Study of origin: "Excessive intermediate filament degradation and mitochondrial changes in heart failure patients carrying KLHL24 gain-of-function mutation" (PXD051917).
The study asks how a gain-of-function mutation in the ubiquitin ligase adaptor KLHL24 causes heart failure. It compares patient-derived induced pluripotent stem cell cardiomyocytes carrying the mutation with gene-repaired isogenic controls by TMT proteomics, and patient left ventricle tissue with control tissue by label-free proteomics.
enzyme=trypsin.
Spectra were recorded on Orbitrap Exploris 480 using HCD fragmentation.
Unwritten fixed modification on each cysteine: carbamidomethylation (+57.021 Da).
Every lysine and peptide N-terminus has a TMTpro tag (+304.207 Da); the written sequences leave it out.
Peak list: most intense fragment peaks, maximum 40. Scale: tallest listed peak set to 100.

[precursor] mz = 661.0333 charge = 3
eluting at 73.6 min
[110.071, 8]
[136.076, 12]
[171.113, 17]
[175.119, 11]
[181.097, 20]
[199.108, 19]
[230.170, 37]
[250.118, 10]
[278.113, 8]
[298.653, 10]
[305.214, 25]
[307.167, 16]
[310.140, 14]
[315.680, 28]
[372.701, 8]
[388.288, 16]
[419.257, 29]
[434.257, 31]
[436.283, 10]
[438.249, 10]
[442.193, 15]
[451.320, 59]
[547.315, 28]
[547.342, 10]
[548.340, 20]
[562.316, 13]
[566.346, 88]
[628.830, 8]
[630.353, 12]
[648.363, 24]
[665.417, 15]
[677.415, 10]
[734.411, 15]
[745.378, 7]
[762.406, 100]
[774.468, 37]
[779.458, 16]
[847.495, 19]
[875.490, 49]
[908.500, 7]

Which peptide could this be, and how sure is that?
{"NQTNLPTENVDK": "high"}

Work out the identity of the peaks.
171.11  int PT-CO
181.10  int PT-H2O
199.11  int PT
305.21  tag ion
419.26  b(1)
442.19  int PTEN
451.32  y(1)
547.32  b(2)
548.34  y(2)-H2O
566.35  y(2)
630.35  b(3)-H2O
648.36  b(3)
665.42  y(3)
734.41  a(4)
745.38  b(4)-NH3
762.41  b(4)
779.46  y(4)
847.50  a(5)
875.49  b(5)
908.50  y(5)

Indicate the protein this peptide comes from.
TRPM8 channel-associated factor 1 (TCAF1, Q9Y4C2), residues 854 to 865.

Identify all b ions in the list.
b1, b2, b3, b4 and b5.

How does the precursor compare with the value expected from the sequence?
Compared with the calculated m/z (661.0330), the error amounts to +0.4 ppm.

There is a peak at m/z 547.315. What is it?
The ion at m/z 547.315 is b(2), corresponding to the first 2 residues (NQ), charge 1+.